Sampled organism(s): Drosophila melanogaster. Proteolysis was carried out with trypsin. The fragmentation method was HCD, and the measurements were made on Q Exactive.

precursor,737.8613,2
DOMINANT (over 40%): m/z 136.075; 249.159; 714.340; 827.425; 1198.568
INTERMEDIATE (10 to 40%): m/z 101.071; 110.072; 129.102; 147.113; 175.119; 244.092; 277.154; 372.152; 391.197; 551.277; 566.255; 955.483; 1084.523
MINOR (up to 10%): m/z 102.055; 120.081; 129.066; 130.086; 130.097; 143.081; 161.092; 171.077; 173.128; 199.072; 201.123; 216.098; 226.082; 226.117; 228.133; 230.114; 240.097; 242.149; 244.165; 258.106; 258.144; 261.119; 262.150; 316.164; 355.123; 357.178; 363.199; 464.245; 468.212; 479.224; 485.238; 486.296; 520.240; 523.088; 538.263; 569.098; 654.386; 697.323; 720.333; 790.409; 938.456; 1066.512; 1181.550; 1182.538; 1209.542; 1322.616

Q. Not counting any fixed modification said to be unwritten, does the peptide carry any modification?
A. No reportable modification.

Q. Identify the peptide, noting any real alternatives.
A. {"YINEQLYSTTSR": "99%"}

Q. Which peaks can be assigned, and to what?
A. 175.119 (y1+); 262.150 (y2+); 363.199 (y3+); 464.245 (y4+); 551.277 (y5+); 714.340 (y6+); 827.425 (y7+); 955.483 (y8+); 1084.523 (y9+); 1198.568 (y10+); 277.154 (b2+); 391.197 (b3+); 520.240 (b4+); 938.456 (y8-NH3+); 1066.512 (y9-H2O+); 1181.550 (y10-NH3+); 249.159 (a2+); 216.098 (internal-NE-CO); 226.082 (internal-NE-H2O); 228.133 (internal-IN); 230.114 (internal-EQ-CO); 240.097 (internal-EQ-H2O); 242.149 (internal-QL); 244.092 (internal-NE); 258.106 (internal-EQ); 357.178 (internal-INE); 372.152 (internal-NEQ); 485.238 (internal-INEQ); 101.071 (Q immonium); 102.055 (E immonium); 136.075 (Y immonium)